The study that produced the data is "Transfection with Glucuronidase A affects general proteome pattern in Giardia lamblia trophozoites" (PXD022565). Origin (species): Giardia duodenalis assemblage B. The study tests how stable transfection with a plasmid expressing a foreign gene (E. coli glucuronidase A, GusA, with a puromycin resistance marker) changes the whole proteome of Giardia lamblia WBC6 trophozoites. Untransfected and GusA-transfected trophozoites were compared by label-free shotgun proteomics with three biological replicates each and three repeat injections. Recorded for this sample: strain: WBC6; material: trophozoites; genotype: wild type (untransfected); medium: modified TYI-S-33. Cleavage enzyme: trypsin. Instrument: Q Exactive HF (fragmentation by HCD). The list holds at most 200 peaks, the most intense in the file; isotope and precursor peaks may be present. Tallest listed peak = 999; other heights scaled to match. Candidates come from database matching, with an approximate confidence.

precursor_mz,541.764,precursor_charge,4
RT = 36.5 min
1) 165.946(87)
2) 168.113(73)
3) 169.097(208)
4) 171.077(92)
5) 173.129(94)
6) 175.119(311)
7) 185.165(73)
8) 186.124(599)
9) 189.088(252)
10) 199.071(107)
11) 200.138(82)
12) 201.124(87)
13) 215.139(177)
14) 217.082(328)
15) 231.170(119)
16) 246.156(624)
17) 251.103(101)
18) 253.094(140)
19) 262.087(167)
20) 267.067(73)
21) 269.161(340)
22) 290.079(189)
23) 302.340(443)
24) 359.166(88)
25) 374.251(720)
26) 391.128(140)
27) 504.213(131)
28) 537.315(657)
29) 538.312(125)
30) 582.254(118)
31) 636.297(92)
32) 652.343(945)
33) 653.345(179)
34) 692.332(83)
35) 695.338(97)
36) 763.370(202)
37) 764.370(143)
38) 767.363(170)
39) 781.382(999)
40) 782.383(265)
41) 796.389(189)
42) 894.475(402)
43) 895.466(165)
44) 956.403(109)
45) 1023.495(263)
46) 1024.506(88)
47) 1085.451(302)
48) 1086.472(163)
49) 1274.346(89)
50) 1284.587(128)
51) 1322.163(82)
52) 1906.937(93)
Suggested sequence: GKSELDHLTC(cam)ELEDYKAR [99%]
Formula: C91H146N26O33S; Backbone bonds with an ion: 10 of 17; Order not shown by the fragments: G1-K2, S3-H7, T9-E11
Ion assignments: 168.113 (b2-H2O) | 169.097 (b2-NH3) | 175.119 (y1) | 186.124 (b2) | 189.088 (SE-CO internal) | 199.071 (SE-H2O internal) | 200.138 (KA internal) | 215.139 (LT internal) | 217.082 (SE internal) | 246.156 (y2) | 253.094 (DH internal) | 262.087 (TC(cam) internal) | 269.161 (y4++) | 290.079 (C(cam)E internal) | 374.251 (y3) | 391.128 (TC(cam)E internal) | 504.213 (LTC(cam)E internal) | 537.315 (y4) | 652.343 (y5) | 653.345 (y5 isotope) | 692.332 (b12++) | 763.370 (y6-H2O) | 764.370 (y6-H2O isotope) | 767.363 (b7) | 781.382 (y6) | 782.383 (y6 isotope) | 894.475 (y7) | 1284.587 (y10)